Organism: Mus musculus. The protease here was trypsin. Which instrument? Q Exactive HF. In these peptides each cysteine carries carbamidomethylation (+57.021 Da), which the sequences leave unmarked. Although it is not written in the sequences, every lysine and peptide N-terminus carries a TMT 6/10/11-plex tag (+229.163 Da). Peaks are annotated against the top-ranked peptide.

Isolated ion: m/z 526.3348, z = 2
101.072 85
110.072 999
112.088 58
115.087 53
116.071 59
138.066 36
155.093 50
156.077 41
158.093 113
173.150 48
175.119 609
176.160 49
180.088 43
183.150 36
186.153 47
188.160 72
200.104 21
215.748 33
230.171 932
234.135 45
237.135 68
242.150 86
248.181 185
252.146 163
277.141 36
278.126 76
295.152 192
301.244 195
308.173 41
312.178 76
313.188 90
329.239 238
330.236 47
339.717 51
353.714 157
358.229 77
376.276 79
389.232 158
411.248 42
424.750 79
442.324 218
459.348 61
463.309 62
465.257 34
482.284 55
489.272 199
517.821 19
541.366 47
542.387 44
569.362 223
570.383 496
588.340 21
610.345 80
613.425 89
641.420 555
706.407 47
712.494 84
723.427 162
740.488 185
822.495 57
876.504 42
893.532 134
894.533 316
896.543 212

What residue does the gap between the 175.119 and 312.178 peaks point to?
Spacing 137.059 -> histidine (H), residue mass 137.059.

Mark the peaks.
y1 at 175.119, y2 at 312.178, y3 at 411.248, y4 at 482.284, y5 at 610.345, y6 at 723.427, b1 at 329.239, b2 at 442.324, b3 at 570.383, b4 at 641.420, b5 at 740.488, y1-NH3 at 158.093, y2-NH3 at 295.152, y4-NH3 at 465.257, y6-NH3 at 706.407, a1 at 301.244, a3 at 542.387, a4 at 613.425, a5 at 712.494, prec-NH3²⁺ at 517.821, internal-QA at 200.104, internal-VH at 237.135, internal-LQ at 242.150, internal-AVH at 308.173, internal-LQA at 313.188, immonium Q at 101.072, immonium H at 110.072, immonium R-NH3 at 112.088, tag ion at 230.171

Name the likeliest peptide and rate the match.
VLQAVHR
Estimated confidence: high

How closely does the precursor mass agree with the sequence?
The theoretical value, m/z 526.3323, yields a relative error of +4.7 ppm.

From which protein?
Reticulon-2 (Rtn2, O70622), residues 327 to 333.